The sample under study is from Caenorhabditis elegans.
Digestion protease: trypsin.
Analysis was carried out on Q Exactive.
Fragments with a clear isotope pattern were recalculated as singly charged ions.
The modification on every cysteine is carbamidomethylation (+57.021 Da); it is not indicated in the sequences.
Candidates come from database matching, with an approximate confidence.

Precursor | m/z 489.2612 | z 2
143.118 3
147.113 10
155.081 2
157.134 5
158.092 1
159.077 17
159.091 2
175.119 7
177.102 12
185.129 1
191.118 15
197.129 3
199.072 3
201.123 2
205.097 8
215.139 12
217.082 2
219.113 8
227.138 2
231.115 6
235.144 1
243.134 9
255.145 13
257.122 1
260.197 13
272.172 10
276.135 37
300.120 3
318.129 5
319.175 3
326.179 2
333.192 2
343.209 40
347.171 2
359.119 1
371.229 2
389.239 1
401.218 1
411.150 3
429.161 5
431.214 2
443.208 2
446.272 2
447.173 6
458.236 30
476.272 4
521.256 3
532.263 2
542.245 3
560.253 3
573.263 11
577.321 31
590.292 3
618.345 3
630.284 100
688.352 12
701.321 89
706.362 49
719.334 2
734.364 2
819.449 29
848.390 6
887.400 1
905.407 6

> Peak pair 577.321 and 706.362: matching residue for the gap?
Observed 129.041, residue mass 129.043, matched to glutamate (E).

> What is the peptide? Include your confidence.
1. SAIETSEIK: 99%

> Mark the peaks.
y6 = 706.362, y5 = 577.321, y7 = 819.449, b2 = 159.077, y2 = 260.197, y6-H2O = 688.352, y1 = 147.113, internal-ETSE = 447.173, internal-ETS = 318.129, y4 = 476.272, internal-ETS-H2O = 300.120, internal-IETS = 431.214, y3-H2O = 371.229, y7-H2O++ = 401.218, y3 = 389.239

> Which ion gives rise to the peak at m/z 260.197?
m/z 260.197 = y2; the last 2 residues (IK), charge 1+.

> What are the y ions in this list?
y1, y2, y3, y4, y5, y6 and y7.